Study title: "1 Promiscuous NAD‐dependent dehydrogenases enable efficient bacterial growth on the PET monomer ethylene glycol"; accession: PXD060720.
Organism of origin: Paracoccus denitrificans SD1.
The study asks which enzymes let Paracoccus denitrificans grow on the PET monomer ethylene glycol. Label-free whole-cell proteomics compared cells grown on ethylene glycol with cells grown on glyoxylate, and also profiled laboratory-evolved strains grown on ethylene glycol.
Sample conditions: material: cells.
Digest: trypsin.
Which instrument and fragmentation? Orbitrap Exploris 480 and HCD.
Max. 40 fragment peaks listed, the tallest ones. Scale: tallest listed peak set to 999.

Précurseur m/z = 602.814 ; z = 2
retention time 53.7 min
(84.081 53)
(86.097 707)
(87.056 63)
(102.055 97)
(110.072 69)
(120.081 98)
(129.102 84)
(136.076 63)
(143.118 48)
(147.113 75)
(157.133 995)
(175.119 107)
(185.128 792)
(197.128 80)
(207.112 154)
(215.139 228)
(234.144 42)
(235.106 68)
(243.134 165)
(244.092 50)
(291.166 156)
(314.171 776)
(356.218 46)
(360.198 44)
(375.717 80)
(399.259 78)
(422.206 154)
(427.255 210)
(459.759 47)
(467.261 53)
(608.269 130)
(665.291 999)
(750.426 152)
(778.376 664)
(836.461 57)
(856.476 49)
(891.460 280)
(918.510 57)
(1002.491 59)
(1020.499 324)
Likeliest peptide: AIEILGGEMGSK - 99%
Modifications: none; Elemental formula: C51H89N13O18S; Monoisotopic mass: 1203.6169 Da; Bond coverage: 9 of 11; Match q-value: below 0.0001; From protein: Fumarate hydratase class II (fumC, A1B3A9); Protein positions: 115-126
Annotated peaks:
mz,ion
84.081,K-NH3 immonium
86.097,L/I immonium
102.055,E immonium
129.102,y1-H2O+
147.113,y1+
157.133,a2+
185.128,b2+
215.139,IE-CO internal
234.144,y2+
243.134,IE internal
244.092,GGE internal
291.166,y3+
314.171,b3+
356.218,IEI internal
399.259,a4+
422.206,y4+
427.255,b4+
608.269,y6+
665.291,y7+
778.376,y8+
891.460,y9+
1002.491,y10-H2O+
1020.499,y10+